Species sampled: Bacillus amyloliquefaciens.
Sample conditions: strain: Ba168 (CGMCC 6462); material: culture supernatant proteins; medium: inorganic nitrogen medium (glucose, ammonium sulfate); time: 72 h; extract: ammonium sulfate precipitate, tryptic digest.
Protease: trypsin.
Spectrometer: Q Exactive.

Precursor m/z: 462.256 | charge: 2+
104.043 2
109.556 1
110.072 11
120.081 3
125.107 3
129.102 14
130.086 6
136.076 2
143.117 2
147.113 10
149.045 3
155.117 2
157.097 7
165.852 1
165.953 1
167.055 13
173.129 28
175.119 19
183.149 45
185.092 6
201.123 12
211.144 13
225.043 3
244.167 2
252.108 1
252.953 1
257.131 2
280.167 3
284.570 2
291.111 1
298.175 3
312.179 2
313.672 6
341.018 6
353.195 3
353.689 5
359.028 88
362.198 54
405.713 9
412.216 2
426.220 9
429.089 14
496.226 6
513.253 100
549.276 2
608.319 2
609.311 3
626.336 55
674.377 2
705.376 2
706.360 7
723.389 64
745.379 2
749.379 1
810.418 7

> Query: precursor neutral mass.
922.497 Da, the result of (m/z minus 1.00728) times 2.

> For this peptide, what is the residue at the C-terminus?
R (arginine).

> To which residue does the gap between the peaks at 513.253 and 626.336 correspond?
Gap: 113.083 | Match: leucine or isoleucine (L/I) | Residue mass: 113.084

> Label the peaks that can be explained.
110.072 [imm H], 157.097 [int SP-CO], 173.129 [a2], 175.119 [y1], 183.149 [int PL-CO], 185.092 [int SP], 201.123 [b2], 211.144 [int PL], 252.108 [int NH], 257.131 [y4 2+], 280.167 [b3-H2O], 298.175 [b3], 312.179 [y2], 313.672 [y5 2+], 353.195 [y6-H2O 2+], 353.689 [y6-NH3 2+], 362.198 [y6 2+], 405.713 [y7 2+], 412.216 [int PLSN], 426.220 [y3], 496.226 [y4-NH3], 513.253 [y4], 549.276 [int PLSNH], 609.311 [y5-NH3], 626.336 [y5], 705.376 [y6-H2O], 706.360 [y6-NH3], 723.389 [y6], 810.418 [y7]

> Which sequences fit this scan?
  LSPLSNHR (prob. 99%)

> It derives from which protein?
NADPH dehydrogenase (namA, A0AAP3YCL0), residues 175 to 182.

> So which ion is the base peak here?
That peak, m/z 513.253, is y4: the last 4 residues (SNHR), charge 1+.